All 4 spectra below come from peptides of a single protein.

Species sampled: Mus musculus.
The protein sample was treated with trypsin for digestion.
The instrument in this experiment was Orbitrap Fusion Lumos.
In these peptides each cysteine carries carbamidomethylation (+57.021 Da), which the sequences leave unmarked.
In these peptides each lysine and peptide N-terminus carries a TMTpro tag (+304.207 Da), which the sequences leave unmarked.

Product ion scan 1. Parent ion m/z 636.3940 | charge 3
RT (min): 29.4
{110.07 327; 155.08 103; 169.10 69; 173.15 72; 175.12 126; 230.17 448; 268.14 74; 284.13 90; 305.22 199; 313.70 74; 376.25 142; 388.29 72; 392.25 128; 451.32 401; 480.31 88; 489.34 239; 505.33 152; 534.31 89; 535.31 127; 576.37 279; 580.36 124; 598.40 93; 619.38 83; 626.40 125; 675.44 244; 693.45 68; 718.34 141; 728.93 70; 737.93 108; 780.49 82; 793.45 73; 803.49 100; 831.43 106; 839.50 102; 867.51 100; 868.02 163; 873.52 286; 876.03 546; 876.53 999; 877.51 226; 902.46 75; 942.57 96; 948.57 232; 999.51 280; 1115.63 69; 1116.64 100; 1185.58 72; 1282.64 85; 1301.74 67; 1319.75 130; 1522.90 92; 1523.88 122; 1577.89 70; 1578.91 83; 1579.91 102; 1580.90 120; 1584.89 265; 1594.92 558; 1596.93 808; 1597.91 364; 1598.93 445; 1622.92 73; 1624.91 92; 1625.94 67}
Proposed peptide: SLAVQRPASLEK
Estimated confidence: firm, 99%
Peak identities: whole tag 305.22, b1 392.25, y1 451.32, b6^2+ 480.31, b2 505.33, b3 576.37, y2 580.36, b4 675.44, y3 693.45, b11^2+ 728.93, y4 780.49, b5 803.49, b6-NH3 942.57, y6 948.57

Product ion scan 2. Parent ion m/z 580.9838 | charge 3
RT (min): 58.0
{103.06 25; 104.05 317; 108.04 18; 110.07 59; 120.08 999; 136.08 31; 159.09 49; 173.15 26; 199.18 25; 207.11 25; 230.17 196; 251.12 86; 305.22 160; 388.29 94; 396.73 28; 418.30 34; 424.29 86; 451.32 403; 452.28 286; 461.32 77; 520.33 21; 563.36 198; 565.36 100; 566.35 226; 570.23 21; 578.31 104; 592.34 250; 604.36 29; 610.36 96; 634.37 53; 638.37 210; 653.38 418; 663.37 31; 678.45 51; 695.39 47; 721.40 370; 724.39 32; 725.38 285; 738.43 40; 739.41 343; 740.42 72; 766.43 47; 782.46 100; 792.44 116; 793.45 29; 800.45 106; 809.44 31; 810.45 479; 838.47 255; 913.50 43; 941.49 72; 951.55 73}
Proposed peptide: FWTAMFSDK
Estimated confidence: firm, 99%
Peak identities: M immonium 104.05, F immonium 120.08, W immonium 159.09, whole tag 305.22, a1 424.29, y1 451.32, b1 452.28, y2 566.35, a2 610.36, b2 638.37, y3 653.38, b3-H2O 721.40, b3 739.41, a4 782.46, b4-H2O 792.44, y4 800.45, b4 810.45, a5 913.50, b5 941.49
Probable co-eluting peptide: ASDFLLLLNK, charge 3, m/z 581.36; its peaks: y2 565.36, y3 678.45, b4 725.38, b5 838.47, b6 951.55

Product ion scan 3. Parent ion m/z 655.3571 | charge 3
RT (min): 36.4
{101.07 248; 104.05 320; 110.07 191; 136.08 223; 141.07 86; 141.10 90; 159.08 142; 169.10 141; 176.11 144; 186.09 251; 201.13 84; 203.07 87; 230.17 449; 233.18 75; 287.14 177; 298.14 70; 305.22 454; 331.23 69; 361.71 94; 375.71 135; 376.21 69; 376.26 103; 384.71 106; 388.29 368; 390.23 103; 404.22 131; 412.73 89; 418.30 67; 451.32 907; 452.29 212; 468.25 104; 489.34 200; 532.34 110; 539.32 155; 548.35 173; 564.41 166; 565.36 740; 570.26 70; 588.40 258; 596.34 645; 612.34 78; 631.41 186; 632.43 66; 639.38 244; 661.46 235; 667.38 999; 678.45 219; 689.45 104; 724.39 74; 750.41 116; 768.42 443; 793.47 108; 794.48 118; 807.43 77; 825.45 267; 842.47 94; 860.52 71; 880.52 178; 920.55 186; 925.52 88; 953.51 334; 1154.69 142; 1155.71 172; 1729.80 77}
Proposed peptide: FSGATGQMSDLNK
Estimated confidence: firm, 99%
Peak identities: Q immonium 101.07, M immonium 104.05, int TG-H2O 141.07, int TG 159.08, int GQ 186.09, int SD 203.07, int TGQ 287.14, whole tag 305.22, y1 451.32, b1 452.29, b2 539.32, y2 565.36, b3 596.34, a4 639.38, b4 667.38, y3 678.45, b5-H2O 750.41, b5 768.42, y4 793.47, b6-H2O 807.43, b6 825.45, y5 880.52, b7 953.51

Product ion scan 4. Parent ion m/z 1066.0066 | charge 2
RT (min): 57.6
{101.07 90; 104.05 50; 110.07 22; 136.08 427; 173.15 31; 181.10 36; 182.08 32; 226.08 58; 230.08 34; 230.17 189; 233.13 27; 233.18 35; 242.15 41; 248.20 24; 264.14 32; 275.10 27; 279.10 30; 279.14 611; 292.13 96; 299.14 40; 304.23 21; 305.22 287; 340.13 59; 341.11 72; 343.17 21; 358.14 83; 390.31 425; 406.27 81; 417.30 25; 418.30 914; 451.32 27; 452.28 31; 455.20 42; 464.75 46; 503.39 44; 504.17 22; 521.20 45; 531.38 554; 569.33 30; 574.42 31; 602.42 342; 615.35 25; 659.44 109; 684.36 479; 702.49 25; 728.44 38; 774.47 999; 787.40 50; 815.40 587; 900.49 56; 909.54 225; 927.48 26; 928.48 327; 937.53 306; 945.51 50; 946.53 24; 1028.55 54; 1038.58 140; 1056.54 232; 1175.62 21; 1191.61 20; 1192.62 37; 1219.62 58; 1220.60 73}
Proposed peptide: TYDMIQYYQNDIPY
Estimated confidence: firm, 99%
Peak identities: Q immonium 101.07, M immonium 104.05, Y immonium 136.08, y1 182.08, y2 279.14, whole tag 305.22, int QND 358.14, b1 406.27, int QYY 455.20, int YQND 521.20, b2 569.33, b3 684.36, a4 787.40, b4 815.40, a5 900.49, b5 928.48, a6 1028.55, b6 1056.54, a7 1191.61, b7 1219.62

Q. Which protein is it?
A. Phosphatidylinositol 4-kinase alpha (Pi4ka, E9Q3L2).